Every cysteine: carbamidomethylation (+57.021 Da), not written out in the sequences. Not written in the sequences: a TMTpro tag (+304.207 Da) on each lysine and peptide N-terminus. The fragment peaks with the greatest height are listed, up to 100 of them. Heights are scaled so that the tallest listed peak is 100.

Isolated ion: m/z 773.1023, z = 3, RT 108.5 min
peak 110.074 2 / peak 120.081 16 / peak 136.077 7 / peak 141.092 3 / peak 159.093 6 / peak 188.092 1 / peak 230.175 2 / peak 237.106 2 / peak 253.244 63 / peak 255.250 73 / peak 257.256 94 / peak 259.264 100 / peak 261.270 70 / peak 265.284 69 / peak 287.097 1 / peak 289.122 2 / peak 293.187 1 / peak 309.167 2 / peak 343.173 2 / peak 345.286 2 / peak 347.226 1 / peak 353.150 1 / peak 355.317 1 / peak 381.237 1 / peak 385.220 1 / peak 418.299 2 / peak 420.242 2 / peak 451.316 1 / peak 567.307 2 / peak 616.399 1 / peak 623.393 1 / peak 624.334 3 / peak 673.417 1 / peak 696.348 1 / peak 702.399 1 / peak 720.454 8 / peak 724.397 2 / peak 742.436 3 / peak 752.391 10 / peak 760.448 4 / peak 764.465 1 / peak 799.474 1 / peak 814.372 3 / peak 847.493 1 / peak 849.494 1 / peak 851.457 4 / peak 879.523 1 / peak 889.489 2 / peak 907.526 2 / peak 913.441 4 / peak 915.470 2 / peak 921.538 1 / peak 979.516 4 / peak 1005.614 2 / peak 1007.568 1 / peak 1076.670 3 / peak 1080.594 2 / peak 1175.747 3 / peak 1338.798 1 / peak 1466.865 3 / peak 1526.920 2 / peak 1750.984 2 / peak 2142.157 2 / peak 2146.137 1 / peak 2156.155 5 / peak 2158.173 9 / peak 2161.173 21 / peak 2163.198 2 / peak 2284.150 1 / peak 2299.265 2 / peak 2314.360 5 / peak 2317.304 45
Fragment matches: y1 at 451.316 | y3 at 623.393 | y4 at 720.454 | y14(2+) at 851.457 | b3 at 616.399 | b4 at 673.417 | b5 at 760.448 | b6 at 907.526 | b5-H2O at 742.436 | a6 at 879.523 | immonium F at 120.081
Proposed peptide: TPIGSFM(ox)GSLASQPATK
Reliability: high
Error: +8.9 ppm; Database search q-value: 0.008

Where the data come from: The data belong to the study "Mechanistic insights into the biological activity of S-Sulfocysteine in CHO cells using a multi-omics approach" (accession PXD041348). Material from Cricetulus griseus was analysed. Sample details: run type: fraction series; strain: CHO-K1 GS; material: cells; extract: tryptic peptides, high pH reversed-phase fraction; fraction: fraction 4. Cleaved with trypsin. The mass spectrometer was timsTOF Pro.